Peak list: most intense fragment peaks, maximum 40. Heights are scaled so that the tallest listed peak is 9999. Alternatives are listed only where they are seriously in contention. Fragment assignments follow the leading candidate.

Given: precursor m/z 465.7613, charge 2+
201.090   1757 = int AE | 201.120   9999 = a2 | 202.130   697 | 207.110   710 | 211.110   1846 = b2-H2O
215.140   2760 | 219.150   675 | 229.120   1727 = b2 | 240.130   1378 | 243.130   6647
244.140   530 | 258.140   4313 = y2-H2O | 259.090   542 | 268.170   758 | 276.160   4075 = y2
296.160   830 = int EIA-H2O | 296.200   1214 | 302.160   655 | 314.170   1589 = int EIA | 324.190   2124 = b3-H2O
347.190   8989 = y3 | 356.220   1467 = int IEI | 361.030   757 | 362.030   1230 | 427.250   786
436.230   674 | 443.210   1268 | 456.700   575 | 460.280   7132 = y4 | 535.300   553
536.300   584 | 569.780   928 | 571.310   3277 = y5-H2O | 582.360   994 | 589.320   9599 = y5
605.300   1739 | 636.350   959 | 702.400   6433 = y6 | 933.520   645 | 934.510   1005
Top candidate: EVIEIAEK (prob. 99%)
PTMs: none; Calculated monoisotopic mass: 929.5070 Da; Error: +1.2 ppm; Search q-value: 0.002; Taxon: Rattus norvegicus; Neutral mass: 929.508 Da

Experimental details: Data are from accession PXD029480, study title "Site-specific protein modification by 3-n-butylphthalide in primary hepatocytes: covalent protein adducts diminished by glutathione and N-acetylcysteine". Derived from Rattus norvegicus. Peptides were produced with trypsin as the protease. The instrument in this experiment was Q Exactive HF-X.